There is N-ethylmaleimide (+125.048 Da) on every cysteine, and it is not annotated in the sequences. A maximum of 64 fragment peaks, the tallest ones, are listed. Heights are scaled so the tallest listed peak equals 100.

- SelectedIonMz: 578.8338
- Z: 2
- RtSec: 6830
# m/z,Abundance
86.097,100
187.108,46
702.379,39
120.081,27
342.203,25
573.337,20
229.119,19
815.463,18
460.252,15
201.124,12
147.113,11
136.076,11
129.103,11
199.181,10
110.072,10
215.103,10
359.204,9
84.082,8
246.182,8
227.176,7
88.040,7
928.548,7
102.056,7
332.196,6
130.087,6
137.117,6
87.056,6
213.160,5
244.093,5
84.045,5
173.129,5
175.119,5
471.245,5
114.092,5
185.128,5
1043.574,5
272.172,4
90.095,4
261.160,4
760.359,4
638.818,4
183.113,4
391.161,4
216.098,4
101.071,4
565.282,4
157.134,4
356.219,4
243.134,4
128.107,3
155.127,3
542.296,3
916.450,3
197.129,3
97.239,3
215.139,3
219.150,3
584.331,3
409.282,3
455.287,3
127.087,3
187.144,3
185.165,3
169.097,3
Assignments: 84.045: Imm-E-H2O, 86.097: Imm-L/I, 88.040: Imm-D, 102.056: Imm-E, 175.119: y1, 187.144: internal-IT-CO, 197.129: internal-IT-H2O, 199.181: internal-LL-CO, 201.124: a2, 215.139: internal-IT, 227.176: internal-LL, 229.119: b2, 243.134: internal-LE, 272.172: y2, 342.203: b3, 356.219: internal-LLE, 359.204: y3, 455.287: b4, 460.252: y4, 471.245: internal-DLLE, 573.337: y5, 584.331: b5, 702.379: y6, 815.463: y7, 928.548: y8, 1043.574: y9
Ranking: {"LDLLEITSPR": "near certain"}
Bond coverage: 9 of 9; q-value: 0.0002; From protein: RE23670p (Dmel\CG10914, Q8SZ15); Protein positions: 468-477; Taxon: Drosophila melanogaster; Measured neutral mass: 1155.653 Da; Residues the ladder does not order: none

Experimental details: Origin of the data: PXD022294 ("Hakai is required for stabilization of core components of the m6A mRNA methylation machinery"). The sample material stems from Drosophila melanogaster. Sample conditions: strain: S2R+; material: cells; silac mix: Hakai knockdown (heavy) vs lacZ control knockdown (light), forward. For digestion, trypsin was used. The mass spectrometer used was Q Exactive Plus, with HCD as the fragmentation method.